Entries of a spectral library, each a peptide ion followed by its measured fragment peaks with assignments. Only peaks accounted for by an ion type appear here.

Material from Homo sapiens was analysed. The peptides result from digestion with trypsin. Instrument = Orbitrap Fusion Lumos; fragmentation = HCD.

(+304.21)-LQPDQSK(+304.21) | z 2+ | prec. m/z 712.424
305.214	154	tag ion
390.303	152	a1
418.298	492	b1
451.319	199	y1
494.772	45	y6-H2O++
518.361	93	a2
538.351	146	y2
546.356	727	b2
648.399	27	y3-H2O
649.383	80	y3-NH3
666.410	255	y3
703.417	57	parent-H2O++
703.910	121	parent-NH3++
758.435	257	b4
781.436	51	y4
858.500	22	a5
860.477	28	y5-H2O
878.489	999	y5
886.494	104	b5
973.527	80	b6
988.536	99	y6-H2O
989.521	203	y6-NH3
1006.547	167	y6
Confidence: confident